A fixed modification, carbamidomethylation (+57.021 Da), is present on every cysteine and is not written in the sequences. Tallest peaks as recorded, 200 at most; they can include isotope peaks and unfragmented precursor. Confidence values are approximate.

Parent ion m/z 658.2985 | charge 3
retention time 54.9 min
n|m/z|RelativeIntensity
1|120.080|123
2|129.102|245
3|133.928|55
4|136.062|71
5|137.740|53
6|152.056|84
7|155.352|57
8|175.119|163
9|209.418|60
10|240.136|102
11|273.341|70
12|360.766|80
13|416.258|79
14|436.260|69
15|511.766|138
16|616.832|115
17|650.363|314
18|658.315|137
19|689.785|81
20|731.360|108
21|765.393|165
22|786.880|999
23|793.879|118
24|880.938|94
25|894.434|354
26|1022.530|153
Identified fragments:
120.08	immonium F
175.12	y1+
416.26	y3+
511.77	y8++
616.83	y10++
650.36	y5+
731.36	y12-H3PO4++
765.39	y6+
786.88	b14-H3PO4++
894.43	y7+
1022.53	y8+
Ranked matches:
* N[Deamidated]GLQS[Phospho]CPIKEDSFLQR | 0.80
* NGLQ[Deamidated]S[Phospho]CPIKEDSFLQR | 0.10
Source protein: Epidermal growth factor receptor (EGFR, P00533); Residues: 1053-1068; Organism: Homo sapiens; Precursor neutral mass: 1971.874 Da

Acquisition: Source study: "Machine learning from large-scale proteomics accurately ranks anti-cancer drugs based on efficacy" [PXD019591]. The sample was sourced from Homo sapiens. Conditions of this sample: material: cancer cell line. The peptides come from proteins digested with trypsin. Measured on Q Exactive Plus.